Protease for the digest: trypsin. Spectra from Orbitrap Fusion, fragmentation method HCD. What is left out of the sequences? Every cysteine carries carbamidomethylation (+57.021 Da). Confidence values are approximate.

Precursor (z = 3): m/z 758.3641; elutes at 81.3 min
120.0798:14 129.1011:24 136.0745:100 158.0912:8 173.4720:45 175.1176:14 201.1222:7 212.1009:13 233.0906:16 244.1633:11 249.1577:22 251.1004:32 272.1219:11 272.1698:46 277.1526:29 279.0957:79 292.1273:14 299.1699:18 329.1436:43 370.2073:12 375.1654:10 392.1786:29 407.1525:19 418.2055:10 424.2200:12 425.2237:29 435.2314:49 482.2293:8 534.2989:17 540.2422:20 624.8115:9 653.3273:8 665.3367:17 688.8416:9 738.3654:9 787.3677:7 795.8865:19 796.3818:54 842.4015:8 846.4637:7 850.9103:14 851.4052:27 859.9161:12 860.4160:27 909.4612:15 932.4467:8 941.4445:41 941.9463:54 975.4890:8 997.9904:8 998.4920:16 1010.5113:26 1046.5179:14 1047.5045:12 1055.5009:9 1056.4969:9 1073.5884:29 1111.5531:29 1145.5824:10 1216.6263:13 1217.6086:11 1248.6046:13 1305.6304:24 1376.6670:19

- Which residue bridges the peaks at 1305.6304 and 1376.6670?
  The gap equals 71.0366 and corresponds to alanine (A), which has a residue mass of 71.0371.

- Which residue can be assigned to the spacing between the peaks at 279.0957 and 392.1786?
  That is a gap of 113.0829, so it matches leucine or isoleucine (L/I) (residue mass 113.0841).

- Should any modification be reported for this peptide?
  No modification to report.

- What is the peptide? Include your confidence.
  YDIYQDVAGHTTIMMVPYR
Assignment confidence: 99%
Other candidates: none

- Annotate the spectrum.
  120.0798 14 ?
129.1011 24 ?
136.0745 100 Imm-Y
158.0912 8 y1-17
173.4720 45 ?
175.1176 14 y1
201.1222 7 ?
212.1009 13 ?
233.0906 16 ?
244.1633 11 ?
249.1577 22 internal IY-28
251.1004 32 a2
272.1219 11 ?
272.1698 46 ?
277.1526 29 internal IY
279.0957 79 b2
292.1273 14 internal YQ
299.1699 18 ?
329.1436 43 ?
370.2073 12 ?
375.1654 10 ?
392.1786 29 b3
407.1525 19 internal YQD
418.2055 10 y3-17
424.2200 12 ?
425.2237 29 ?
435.2314 49 y3
482.2293 8 ?
534.2989 17 y4
540.2422 20 ?
624.8115 9 y10^2
653.3273 8 y11^2
665.3367 17 y5
688.8416 9 y12^2
738.3654 9 y13^2
787.3677 7 y14-17^2
795.8865 19 y14^2
796.3818 54 y6
842.4015 8 ?
846.4637 7 ?
850.9103 14 y15-18^2
851.4052 27 y15-17^2
859.9161 12 y15^2
860.4160 27 ?
909.4612 15 y7
932.4467 8 y16-18^2
941.4445 41 y16^2
941.9463 54 y16^2+i
975.4890 8 ?
997.9904 8 y17^2
998.4920 16 y17^2+i
1010.5113 26 y8
1046.5179 14 ?
1047.5045 12 ?
1055.5009 9 y18^2
1056.4969 9 ?
1073.5884 29 ?
1111.5531 29 y9
1145.5824 10 ?
1216.6263 13 ?
1217.6086 11 ?
1248.6046 13 y10
1305.6304 24 y11
1376.6670 19 y12